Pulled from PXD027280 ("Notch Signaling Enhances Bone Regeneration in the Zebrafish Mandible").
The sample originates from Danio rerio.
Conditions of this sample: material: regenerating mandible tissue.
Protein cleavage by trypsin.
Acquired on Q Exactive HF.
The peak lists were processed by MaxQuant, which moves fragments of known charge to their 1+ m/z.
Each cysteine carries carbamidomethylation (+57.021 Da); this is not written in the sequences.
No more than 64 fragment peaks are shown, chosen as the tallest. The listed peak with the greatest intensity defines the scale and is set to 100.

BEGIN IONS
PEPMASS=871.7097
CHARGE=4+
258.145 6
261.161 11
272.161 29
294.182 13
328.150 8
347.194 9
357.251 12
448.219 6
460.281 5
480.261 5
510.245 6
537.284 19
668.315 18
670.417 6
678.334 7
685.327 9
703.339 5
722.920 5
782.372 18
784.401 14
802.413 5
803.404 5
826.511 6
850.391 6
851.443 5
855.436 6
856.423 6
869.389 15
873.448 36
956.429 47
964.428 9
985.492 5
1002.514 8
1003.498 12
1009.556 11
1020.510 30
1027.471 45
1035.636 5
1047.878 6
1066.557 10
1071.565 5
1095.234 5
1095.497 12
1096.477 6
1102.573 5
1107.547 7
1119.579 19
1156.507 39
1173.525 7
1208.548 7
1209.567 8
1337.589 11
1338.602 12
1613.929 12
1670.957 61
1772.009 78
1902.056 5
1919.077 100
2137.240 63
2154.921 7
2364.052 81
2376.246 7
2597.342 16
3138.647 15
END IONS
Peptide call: SIAAGGTDIVTVDGANVFTGGLNNYLLRPIIAEK with an aluminium ion in place of three protons (+23.958 Da) (unlocalised)
Conf.: possible, 40%
Competing matches: other (possible, 60%)
Precursor neutral mass: 3482.810 Da
Fragment matches:
mz,ion
1919.077,y17
1772.009,y16
1670.957,y15
272.161,b3
1613.929,y14
1009.556,y18^2
347.194,y3
258.145,y2-H2O
1047.878,y30^3
670.417,y6
826.511,y7
1071.565,y31^3
1095.234,y32^3
1902.056,y17-NH3
1035.636,y9-NH3
460.281,y4